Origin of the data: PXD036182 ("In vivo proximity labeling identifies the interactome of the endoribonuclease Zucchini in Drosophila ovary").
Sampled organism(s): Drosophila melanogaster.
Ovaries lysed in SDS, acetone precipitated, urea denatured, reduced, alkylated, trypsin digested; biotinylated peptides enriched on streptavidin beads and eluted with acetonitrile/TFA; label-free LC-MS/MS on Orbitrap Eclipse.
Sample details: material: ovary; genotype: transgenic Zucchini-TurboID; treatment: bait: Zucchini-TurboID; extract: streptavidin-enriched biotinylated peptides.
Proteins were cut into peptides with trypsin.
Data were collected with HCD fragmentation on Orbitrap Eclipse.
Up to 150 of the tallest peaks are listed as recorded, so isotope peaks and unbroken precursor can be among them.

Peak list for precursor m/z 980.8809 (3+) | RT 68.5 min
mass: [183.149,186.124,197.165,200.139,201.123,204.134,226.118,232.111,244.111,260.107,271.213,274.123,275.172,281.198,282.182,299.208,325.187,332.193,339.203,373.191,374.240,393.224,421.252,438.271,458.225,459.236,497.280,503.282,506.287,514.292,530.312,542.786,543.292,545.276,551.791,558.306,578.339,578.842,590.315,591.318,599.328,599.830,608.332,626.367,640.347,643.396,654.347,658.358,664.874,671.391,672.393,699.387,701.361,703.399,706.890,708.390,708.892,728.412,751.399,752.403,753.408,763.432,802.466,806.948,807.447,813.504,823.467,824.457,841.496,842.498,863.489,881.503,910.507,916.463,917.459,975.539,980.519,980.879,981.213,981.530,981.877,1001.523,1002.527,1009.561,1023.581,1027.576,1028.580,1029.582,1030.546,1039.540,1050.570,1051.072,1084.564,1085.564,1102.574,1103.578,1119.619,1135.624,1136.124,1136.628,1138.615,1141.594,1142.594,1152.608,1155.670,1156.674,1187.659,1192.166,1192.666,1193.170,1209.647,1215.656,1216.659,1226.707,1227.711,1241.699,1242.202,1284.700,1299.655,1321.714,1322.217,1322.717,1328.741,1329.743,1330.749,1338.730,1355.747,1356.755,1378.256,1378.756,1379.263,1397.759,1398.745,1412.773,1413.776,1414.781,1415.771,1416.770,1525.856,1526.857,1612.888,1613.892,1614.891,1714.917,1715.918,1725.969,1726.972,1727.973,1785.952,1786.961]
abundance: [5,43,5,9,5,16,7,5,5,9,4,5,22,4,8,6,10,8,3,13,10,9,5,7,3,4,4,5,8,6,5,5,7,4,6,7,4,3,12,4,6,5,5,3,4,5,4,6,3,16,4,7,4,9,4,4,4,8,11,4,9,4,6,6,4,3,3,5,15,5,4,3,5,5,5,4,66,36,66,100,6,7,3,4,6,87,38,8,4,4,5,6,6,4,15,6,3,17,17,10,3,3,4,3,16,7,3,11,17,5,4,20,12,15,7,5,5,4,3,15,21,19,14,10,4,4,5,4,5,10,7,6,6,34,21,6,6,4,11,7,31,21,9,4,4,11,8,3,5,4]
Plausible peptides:
1. [Carbamidomethyl]-KLC[Carbamidomethyl]VLGLC[Carbamidomethyl]TLISLGEAKPQVLSEVAGK (75%)
2. K[Carbamidomethyl]LC[Carbamidomethyl]VLGLC[Carbamidomethyl]TLISLGEAKPQVLSEVAGK (15%)
The site of the modification is ambiguous.
Protein: GH01576p (msk, Q86NK4)
Protein's organism: Drosophila melanogaster
Observed mass: 2939.621 Da
Peak identities for the leading candidate: {"186.124": "b1", "200.139": "int. AK", "201.123": "int. IS", "204.134": "y2", "226.118": "int. PQ", "232.111": "int. C[Carbamidomethyl]V-CO", "260.107": "int. C[Carbamidomethyl]V", "271.213": "a2", "274.123": "int. LC[Carbamidomethyl]", "275.172": "y3", "281.198": "b2-H2O", "282.182": "b2-NH3", "299.208": "b2", "325.187": "int. PQV", "373.191": "int. LC[Carbamidomethyl]V", "374.240": "y4", "393.224": "y8-NH3++", "421.252": "b7++", "438.271": "int. PQVL", "459.236": "b3", "503.282": "y5", "514.292": "y10++", "530.312": "a4", "542.786": "b9-H2O++", "551.791": "b9++", "558.306": "b4", "578.339": "y11++", "578.842": "y11++ iso1", "590.315": "y6", "591.318": "y6 iso1", "599.328": "b10-H2O++", "599.830": "b10-H2O++ iso1", "608.332": "b10++", "643.396": "a5", "654.347": "int. PQVLSE", "664.874": "b11++", "671.391": "b5", "672.393": "b5 iso1", "699.387": "b12-H2O++", "703.399": "y7", "706.890": "y14++", "708.390": "b12++", "708.892": "b12++ iso1", "728.412": "b6", "763.432": "y15++", "802.466": "y8", "806.948": "y16++", "807.447": "y16++ iso1", "813.504": "a7", "841.496": "b7", "842.498": "b7 iso1", "863.489": "y17++", "980.879": "precursor+++", "981.213": "precursor+++ iso1", "1001.523": "b8", "1002.527": "b8 iso1", "1009.561": "y10-H2O", "1027.576": "y10", "1028.580": "y10 iso1", "1029.582": "y10 iso2", "1050.570": "y20++", "1051.072": "y20++ iso1", "1084.564": "b9-H2O", "1085.564": "b9-H2O iso1", "1102.574": "b9", "1103.578": "b9 iso1", "1119.619": "b20++", "1135.624": "y22++", "1136.124": "y22++ iso1", "1136.628": "y22++ iso2", "1155.670": "y11", "1156.674": "y11 iso1", "1187.659": "a10", "1192.166": "y23++", "1192.666": "y23++ iso1", "1193.170": "y23++ iso2", "1215.656": "b10", "1216.659": "b10 iso1", "1226.707": "y12", "1227.711": "y12 iso1", "1241.699": "y24++", "1242.202": "y24++ iso1", "1321.714": "y25++", "1322.217": "y25++ iso1", "1322.717": "y25++ iso2", "1328.741": "b11", "1329.743": "b11 iso1", "1330.749": "b11 iso2", "1338.730": "y13-NH3", "1355.747": "y13", "1356.755": "y13 iso1", "1378.256": "y26++", "1378.756": "y26++ iso1", "1379.263": "y26++ iso2", "1397.759": "b26++", "1398.745": "b12-NH3", "1412.773": "y14", "1413.776": "y14 iso1", "1414.781": "y14 iso2", "1525.856": "y15", "1526.857": "y15 iso1", "1612.888": "y16", "1613.892": "y16 iso1", "1614.891": "y16 iso2", "1714.917": "b15", "1715.918": "b15 iso1", "1725.969": "y17", "1726.972": "y17 iso1", "1727.973": "y17 iso2", "1785.952": "b16", "1786.961": "b16 iso1"}